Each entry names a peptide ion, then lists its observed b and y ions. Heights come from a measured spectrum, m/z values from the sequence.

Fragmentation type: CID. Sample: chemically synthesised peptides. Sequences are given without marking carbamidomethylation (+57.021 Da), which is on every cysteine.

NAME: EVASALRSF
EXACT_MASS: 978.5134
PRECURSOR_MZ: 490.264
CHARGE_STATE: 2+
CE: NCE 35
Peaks
166.086/23 = y1
229.118/13 = b2
253.118/25 = y2
261.655/1 = y4^2
297.174/2 = y5^2
300.155/5 = b3
364.208/1 = b7^2
376.208/31 = y7^2
387.187/4 = b4
407.725/29 = b8^2
409.219/68 = y3
425.743/1 = y8^2
458.225/12 = b5
522.303/100 = y4
571.309/5 = b6
593.341/63 = y5
680.373/44 = y6
727.410/11 = b7
751.410/46 = y7
814.442/21 = b8
850.478/1 = y8

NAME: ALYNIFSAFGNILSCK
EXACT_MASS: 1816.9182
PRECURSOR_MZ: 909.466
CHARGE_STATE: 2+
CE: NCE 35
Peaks
307.143/7 = y2
348.192/4 = b3
394.175/48 = y3
462.235/2 = b4
505.260/1 = y9^2
507.260/29 = y4
575.319/30 = b5
620.344/14 = y5
622.311/4 = y11^2
678.853/3 = y12^2
722.387/21 = b6
734.387/26 = y6
735.874/8 = y13^2
791.408/85 = y7
809.419/13 = b7
817.406/16 = y14^2
880.456/71 = b8
938.476/85 = y8
1009.514/52 = y9
1027.525/36 = b9
1084.546/16 = b10
1096.546/81 = y10
1198.589/9 = b11
1243.614/100 = y11
1311.673/35 = b12
1356.698/7 = y12
1424.757/56 = b13
1470.741/10 = y13
1511.789/14 = b14
1671.820/6 = b15

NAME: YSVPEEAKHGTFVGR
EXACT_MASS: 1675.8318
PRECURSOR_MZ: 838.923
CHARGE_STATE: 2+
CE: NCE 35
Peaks
251.103/1 = b2
331.209/1 = y3
350.171/1 = b3
387.206/1 = y7^2
447.224/1 = b4
451.254/1 = y8^2
478.277/3 = y4
486.772/1 = y9^2
521.254/1 = b9^2
551.294/3 = y10^2
576.266/1 = b5
579.325/3 = y5
600.288/5 = b11^2
615.815/1 = y11^2
636.346/21 = y6
664.341/100 = y12^2
705.309/2 = b6
713.875/16 = y13^2
723.357/1 = b13^2
757.392/4 = y14^2
773.405/46 = y7
776.346/2 = b7
901.500/9 = y8
904.441/4 = b8
972.537/11 = y9
1041.500/1 = b9
1098.521/1 = b10
1101.580/5 = y10
1199.569/2 = b11
1230.623/2 = y11
1327.675/17 = y12
1346.638/1 = b12
1426.744/1 = y13
1445.706/2 = b13
1502.727/1 = b14
1513.776/1 = y14